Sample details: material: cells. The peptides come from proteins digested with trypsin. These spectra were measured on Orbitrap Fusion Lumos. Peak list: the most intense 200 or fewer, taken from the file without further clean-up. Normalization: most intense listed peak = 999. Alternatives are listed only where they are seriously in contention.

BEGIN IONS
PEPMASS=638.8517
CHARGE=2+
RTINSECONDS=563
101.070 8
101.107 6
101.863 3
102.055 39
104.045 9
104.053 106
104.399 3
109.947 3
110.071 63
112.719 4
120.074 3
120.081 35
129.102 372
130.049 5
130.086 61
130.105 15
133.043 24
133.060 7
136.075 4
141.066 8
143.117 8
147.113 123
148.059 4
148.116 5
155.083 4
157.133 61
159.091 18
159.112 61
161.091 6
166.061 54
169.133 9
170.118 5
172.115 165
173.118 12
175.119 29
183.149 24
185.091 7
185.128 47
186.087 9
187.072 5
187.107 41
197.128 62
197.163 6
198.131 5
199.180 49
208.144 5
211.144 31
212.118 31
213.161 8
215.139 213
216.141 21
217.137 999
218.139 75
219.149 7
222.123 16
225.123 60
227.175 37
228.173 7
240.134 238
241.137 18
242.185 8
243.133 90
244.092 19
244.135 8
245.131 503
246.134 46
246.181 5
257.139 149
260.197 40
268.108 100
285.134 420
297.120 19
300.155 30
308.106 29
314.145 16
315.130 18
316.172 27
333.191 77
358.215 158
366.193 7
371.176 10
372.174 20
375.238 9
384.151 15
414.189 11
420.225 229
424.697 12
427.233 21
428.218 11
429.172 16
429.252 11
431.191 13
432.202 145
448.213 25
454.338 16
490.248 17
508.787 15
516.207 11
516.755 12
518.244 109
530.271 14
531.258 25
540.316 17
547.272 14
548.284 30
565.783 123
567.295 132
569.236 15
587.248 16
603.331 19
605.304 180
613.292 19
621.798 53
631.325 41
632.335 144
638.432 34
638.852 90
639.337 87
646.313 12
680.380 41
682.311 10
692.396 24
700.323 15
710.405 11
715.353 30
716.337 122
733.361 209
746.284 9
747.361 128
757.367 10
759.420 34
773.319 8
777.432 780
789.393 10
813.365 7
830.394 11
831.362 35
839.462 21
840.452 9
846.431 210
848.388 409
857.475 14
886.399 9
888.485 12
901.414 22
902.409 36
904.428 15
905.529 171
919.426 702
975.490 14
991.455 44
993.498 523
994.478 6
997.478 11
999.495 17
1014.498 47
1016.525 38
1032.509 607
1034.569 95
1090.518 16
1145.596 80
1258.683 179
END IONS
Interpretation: ELEKPIFC(+57.02)LK
ID confidence: 99%
Competing matches: none in contention
Monoisotopic mass: 1275.6897 Da; Share of listed intensity explained: 26%; Neutral mass: 1275.689 Da; Order taken from the database: E1-L2
Identified fragments:
y6: 777.432
y1-H2O: 129.102
y3: 420.225
a2: 215.139
y7: 905.529
PIF internal: 358.215
y4: 567.295
y1: 147.113
PIFC(+57.02) internal: 518.244
y8: 1034.569
p++: 638.852
b2: 243.133
y1-NH3: 130.086
b2-H2O: 225.123
PIFC(+57.02)L internal: 631.325
y5: 680.380
y2: 260.197
a1: 102.055
imm. F: 120.081
imm. C(cam): 133.043
b6-H2O: 692.396
a2 isotope: 216.141
b7-H2O: 839.462
b3: 372.174
b8-H2O: 999.495
y1-H2O isotope: 130.105
y8-H2O++: 508.787
b7: 857.475
b6: 710.405
b7-NH3: 840.452
y2-H2O: 242.185
b2 isotope: 244.135
imm. K: 101.107
y1 isotope: 148.116